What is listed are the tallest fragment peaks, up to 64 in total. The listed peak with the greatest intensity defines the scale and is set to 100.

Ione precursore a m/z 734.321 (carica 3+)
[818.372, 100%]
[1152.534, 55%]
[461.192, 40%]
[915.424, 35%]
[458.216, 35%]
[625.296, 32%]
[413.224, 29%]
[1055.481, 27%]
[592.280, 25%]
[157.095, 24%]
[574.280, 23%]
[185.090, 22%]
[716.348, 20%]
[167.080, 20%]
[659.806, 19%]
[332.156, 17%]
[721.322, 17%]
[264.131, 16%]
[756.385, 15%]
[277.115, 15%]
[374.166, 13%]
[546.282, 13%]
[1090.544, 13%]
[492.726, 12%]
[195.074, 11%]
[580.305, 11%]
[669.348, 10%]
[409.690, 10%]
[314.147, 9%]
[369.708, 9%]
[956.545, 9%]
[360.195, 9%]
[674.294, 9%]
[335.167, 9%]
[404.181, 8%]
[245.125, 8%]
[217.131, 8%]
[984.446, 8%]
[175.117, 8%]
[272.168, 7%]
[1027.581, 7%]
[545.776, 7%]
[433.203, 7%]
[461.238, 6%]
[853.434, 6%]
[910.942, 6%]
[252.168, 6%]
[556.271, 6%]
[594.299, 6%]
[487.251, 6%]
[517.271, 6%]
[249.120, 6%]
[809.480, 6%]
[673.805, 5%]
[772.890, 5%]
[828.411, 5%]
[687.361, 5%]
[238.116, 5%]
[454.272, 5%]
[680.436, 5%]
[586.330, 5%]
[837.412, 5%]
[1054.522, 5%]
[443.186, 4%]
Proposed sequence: SPFEIIS(+79.97)PPAS(+79.97)PPEMTGQR
Reliability: 0.99
Mods: phosphorylation on S7 and phosphorylation on S11
Explained intensity: 67%
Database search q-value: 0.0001
Precursor neutral mass: 2199.941 Da
Interpreted peaks:
  157.095 a2
  167.080 b2-H2O
  175.117 y1
  185.090 b2
  217.131 internal PF-CO
  245.125 internal PF
  249.120 internal FE-CO
  277.115 internal FE
  314.147 b3-H2O
  332.156 b3
  360.195 y3
  374.166 internal PFE
  409.690 y7++
  443.186 b4-H2O
  458.216 y8++
  461.238 y4
  487.251 internal PFEI
  492.726 y9-H3PO4++
  546.282 a5
  556.271 b5-H2O
  574.280 b5
  592.280 y5
  625.296 y12-H3PO4++
  669.348 b6-H2O
  687.361 b6
  721.322 y6
  756.385 b7-H3PO4
  818.372 y7
  853.434 b8-H3PO4
  915.424 y8
  984.446 y9-H3PO4
  1055.481 y10-H3PO4
  1152.534 y11-H3PO4

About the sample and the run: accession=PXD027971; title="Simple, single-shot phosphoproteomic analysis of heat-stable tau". The study's record names Macaca mulatta and Rattus norvegicus. Proteins were cut into peptides with trypsin. The instrument used was Q Exactive.